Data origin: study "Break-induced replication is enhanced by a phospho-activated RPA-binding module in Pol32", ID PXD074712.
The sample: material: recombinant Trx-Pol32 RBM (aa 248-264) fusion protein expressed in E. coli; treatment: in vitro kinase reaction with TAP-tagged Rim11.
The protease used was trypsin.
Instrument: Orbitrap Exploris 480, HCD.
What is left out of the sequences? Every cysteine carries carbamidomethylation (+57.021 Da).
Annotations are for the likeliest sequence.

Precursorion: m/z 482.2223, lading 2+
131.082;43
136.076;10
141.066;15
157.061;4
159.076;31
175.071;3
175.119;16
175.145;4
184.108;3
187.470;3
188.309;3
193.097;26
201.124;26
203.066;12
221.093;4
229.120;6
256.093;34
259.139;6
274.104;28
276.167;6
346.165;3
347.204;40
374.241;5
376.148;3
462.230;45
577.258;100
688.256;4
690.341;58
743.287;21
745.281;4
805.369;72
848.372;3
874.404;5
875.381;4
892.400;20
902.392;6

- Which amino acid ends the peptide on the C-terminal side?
  Arginine [R].

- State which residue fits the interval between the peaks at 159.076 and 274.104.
  The interval measures 115.028 and matches aspartate (D), residue mass 115.027.

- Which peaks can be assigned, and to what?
  175.119: y1 +R, 276.167: y2 +T, 347.204: y3 +A, 462.230: y4 +D, 577.258: y5 +D, 690.341: y6 +L, 805.369: y7 +D, 892.400: y8 +S, 159.076: b2 +AS, 274.104: b3 +D, 259.139: y2-NH3, 875.381: y8-NH3, 141.066: b2-H2O, 256.093: b3-H2O, 131.082: a2, 175.071: int(SD-CO), 201.124: int(DL-CO), 203.066: int(SD), 229.120: int(DL)

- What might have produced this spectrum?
  - ASDLDDATR (confidence 99%)